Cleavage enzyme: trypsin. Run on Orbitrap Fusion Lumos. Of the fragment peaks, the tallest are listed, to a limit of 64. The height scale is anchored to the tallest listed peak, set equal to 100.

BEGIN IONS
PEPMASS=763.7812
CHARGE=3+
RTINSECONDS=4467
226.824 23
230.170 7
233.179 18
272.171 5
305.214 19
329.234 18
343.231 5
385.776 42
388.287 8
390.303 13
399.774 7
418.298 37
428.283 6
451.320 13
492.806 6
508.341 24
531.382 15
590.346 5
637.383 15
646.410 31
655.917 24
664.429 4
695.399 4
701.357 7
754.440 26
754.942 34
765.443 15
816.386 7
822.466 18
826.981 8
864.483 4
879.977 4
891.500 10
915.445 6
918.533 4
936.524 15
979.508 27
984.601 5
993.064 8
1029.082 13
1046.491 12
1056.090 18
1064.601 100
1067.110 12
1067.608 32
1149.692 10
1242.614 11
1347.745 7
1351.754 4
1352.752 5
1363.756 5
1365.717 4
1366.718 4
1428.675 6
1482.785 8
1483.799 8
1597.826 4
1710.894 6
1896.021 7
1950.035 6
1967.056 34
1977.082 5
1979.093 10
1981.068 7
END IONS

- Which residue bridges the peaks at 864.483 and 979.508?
  The match is aspartate (D): gap 115.025, residue mass 115.027.

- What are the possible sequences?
  (tmtpro)-ILDMSDLK(tmtpro)QEGK(tmtpro)
Match confidence: very high

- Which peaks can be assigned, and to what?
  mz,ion
305.214,tag ion
390.303,a1
418.298,b1
451.320,y1
508.341,y2
531.382,b2
637.383,y3
646.410,b3
655.917,y6^2
754.440,b8-17^2
754.942,b8-17^2 13C
765.443,y4
822.466,y9^2
826.981,b9^2
864.483,b5
879.977,y10^2
891.500,b10^2
936.524,y11^2
979.508,b6

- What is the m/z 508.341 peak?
  The identity of the m/z 508.341 peak is y2: the last 2 residues (GK), charge 1+.

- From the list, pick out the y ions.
  y1, y2, y3, y4, y6, y9, y10 and y11.